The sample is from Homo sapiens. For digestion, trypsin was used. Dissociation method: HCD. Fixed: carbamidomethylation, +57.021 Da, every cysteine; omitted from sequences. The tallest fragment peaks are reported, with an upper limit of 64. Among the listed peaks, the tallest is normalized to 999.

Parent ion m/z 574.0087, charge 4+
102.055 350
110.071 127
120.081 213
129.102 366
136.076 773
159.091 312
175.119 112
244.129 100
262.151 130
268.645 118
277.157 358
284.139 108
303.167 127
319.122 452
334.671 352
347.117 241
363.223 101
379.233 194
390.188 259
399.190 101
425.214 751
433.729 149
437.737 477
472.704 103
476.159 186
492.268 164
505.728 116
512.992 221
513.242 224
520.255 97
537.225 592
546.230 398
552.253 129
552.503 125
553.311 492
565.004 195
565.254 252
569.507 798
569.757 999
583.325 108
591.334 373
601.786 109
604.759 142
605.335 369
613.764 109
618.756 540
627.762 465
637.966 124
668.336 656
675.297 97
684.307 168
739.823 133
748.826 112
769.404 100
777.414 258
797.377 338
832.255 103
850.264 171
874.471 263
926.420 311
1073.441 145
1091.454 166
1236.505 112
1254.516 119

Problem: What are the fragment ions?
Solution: [(569.757, "precursor-NH3^4+"), (569.507, "precursor-H2O^4+"), (136.076, "immonium Y"), (425.214, "y3"), (668.336, "y5"), (537.225, "b9-H2O^2+"), (618.756, "b10-H2O^2+"), (553.311, "y4"), (627.762, "b10^2+"), (546.230, "b9^2+"), (277.157, "y4^2+"), (334.671, "y5^2+"), (102.055, "a1"), (797.377, "y6"), (926.420, "y7"), (390.188, "y6-H2O^2+"), (513.242, "y16^4+ iso1"), (512.992, "y16^4+"), (120.081, "immonium F"), (684.307, "b11^2+"), (1091.454, "b9"), (1073.441, "b9-H2O"), (739.823, "b12-H2O^2+"), (262.151, "y2"), (110.071, "immonium H"), (637.966, "y15^3+"), (1254.516, "b10"), (268.645, "y4-NH3^2+"), (748.826, "b12^2+"), (175.119, "y1"), (1236.505, "b10-H2O"), (601.786, "y9^2+"), (472.704, "b8-H2O^2+"), (399.190, "y6^2+"), (244.129, "internal-N[+0.9840]K"), (675.297, "b11-H2O^2+"), (520.255, "y8^2+")]

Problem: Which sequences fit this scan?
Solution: EDHGRGYFEYIEEN[+0.9840]KYSR, probability 99%